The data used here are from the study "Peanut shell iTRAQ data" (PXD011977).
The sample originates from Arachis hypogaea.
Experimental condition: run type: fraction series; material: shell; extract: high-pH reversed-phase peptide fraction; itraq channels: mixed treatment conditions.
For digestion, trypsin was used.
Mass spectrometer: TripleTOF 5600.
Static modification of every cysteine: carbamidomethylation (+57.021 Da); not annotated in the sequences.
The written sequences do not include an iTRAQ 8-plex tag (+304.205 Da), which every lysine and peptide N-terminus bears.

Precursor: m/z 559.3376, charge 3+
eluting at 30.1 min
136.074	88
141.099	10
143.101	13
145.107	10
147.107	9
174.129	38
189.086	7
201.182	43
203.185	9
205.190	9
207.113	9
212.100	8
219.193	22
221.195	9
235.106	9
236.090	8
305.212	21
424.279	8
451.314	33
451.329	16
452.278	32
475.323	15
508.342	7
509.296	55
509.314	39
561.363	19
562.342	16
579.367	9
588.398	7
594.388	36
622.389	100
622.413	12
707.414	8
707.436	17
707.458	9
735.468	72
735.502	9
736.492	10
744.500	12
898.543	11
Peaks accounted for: Y immonium = 136.074, YA-28 internal = 207.113, YA internal = 235.106, cleaved tag = 305.212, a1 = 424.279, y1 = 451.314, b1 = 452.278, b2 = 509.296, y2-18 = 561.363, y2-17 = 562.342, y2 = 579.367, a3 = 594.388, b3 = 622.389, y4 = 707.436, b4 = 735.468, b5 = 898.543
ID: FGLIYAGAQK
Match confidence: 99%
Elemental formula: C65[13C]14H126N18[15N]2O19
Monoisotopic mass: 1674.9919 Da
Protein: Phosphoserine aminotransferase (Ahy_Scaffold1g107191, A0A444WUY4)
Position in protein: 249-258
Organism: Arachis hypogaea